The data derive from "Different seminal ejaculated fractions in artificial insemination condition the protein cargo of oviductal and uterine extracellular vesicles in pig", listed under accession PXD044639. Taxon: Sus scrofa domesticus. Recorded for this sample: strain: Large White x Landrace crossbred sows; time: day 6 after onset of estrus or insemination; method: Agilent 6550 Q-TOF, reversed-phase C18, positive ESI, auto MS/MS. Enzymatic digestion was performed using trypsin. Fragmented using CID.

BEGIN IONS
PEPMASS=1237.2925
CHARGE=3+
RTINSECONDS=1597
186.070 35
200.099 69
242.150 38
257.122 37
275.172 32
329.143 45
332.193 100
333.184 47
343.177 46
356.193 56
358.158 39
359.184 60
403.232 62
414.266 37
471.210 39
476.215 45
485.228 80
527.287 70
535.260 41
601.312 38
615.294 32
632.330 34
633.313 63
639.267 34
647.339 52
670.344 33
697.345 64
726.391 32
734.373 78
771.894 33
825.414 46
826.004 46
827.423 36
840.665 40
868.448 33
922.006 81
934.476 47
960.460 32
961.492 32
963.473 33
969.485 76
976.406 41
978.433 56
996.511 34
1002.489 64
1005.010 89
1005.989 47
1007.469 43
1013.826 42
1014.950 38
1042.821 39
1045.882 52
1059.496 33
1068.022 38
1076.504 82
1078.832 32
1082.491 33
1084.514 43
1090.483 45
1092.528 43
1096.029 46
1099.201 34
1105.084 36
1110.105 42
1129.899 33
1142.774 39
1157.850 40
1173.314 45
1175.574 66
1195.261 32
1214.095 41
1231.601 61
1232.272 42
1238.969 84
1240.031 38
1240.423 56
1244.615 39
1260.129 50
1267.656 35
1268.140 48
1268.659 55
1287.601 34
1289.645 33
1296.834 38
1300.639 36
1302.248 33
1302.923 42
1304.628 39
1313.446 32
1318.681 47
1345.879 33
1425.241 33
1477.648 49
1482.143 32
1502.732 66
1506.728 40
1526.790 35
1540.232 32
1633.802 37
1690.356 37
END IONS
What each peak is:
y2 275.172
y3 332.193
y4 403.232
y6 633.313
y7 734.373
y10 1076.504
y11 1175.574
y14 1502.732
b5 527.287
b12 1267.656
b19(2+) 969.485
b20(2+) 1005.010
b26(2+) 1268.140
y6-H2O 615.294
y10-NH3 1059.496
b16-NH3(2+) 825.414
b20-NH3(2+) 996.511
b23-NH3(2+) 1096.029
parent-NH3(3+) 1231.601
internal AGQ 257.122
internal AQE 329.143
internal QQV 356.193
Call: GLQDLKQQVEGAAQEAVTAAGAAAQQVVDQTTEAGQK
Reliability: 90%
Also possible: none in contention
Molecular formula: C154H257N47O59; Theoretical neutral mass: 3708.8555 Da; Precursor mass error: +0.1 ppm; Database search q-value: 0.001; Protein: Adiposis regulatory factor (ADIRF, A0A8D1K8D8); Protein positions: 5-41; Precursor neutral mass: 3708.856 Da